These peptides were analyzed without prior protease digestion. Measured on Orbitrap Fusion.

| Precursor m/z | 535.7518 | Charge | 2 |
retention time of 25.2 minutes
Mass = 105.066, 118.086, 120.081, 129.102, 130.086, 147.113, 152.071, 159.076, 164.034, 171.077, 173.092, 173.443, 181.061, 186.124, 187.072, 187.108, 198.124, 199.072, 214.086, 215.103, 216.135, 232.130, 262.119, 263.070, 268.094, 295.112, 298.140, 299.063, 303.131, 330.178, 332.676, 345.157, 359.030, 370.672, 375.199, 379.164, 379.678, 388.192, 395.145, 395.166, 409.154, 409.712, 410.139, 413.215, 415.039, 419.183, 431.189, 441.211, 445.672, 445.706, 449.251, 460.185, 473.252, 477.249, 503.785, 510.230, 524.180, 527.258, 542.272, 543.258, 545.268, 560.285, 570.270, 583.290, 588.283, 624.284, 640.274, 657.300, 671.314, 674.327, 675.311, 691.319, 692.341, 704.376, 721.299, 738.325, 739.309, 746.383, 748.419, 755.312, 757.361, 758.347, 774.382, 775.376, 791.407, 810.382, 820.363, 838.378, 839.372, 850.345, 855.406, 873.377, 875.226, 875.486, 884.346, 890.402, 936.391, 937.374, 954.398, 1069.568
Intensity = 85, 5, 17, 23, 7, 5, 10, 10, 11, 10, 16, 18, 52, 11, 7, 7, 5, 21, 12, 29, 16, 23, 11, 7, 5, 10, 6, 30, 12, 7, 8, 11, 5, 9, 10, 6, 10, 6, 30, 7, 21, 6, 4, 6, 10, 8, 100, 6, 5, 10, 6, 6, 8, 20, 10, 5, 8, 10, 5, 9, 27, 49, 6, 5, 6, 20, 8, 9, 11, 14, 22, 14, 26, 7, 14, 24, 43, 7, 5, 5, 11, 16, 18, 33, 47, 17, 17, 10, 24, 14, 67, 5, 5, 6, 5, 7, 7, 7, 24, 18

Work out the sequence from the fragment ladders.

Precursor m/z 535.7518 at 2+ works out to 1069.489 Da neutral mass.

With water plus a proton (19.018) as the starting point, the y ladder from the C-terminus reads:
y1 118.086: +99.068 = V
y2 232.130: +114.044 = N
y3 379.164: +147.034 = M(+15.99)
y5 640.274: +261.110 = a gap that could be F + N
y7 855.406: +215.132 = a gap that could be K + S
Mass difference, last y ion to MH+: 215.09 = a gap that could be N + T, or Q + S

b ladder, read from the N-terminal end, beginning with a proton (1.007):
b ion 303.131: +302.124 = a gap, left open
b ion 545.268: +242.137 = a gap that could be E + L/I, or K + N
b ion 692.341: +147.073 = F
b ion 839.372: +147.031 = M(+15.99)
From the last b ion to the whole peptide (MH+, less water): 213.11 = a gap that could be G + R, or N + V

Across the two ladders, b 303.131 to the complement of y 855.406: 87.03 = S
Across the two ladders, b 303.131 to the complement of y 640.274: 128.10 = K
Across the two ladders, b 545.268 to the complement of y 640.274: 114.04 = N

Partial sequence: <215.09>SKNFM(ox)NV.

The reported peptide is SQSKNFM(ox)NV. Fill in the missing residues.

Gap 215.09 -> SQ (215.091)
Calculated mass 1069.486 Da; observed 1069.489 Da.

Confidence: 0.99
Fragment annotation:
y1	118.086
Imm-F	120.081
b2-17	199.072
y2-17	215.103
y2	232.130
b3	303.131
internal SKN	330.178
y3	379.164
internal NFM(ox)	409.154
b4-18	413.215
internal SKNF	477.249
b5-18	527.258
b5	545.268
y5	640.274
b6-18	674.327
b6-17	675.311
b6	692.341
y6-64	704.376
b7-64	775.376
y7-64	791.407
y7-17	838.378
b7	839.372
y7	855.406
b8-17	936.391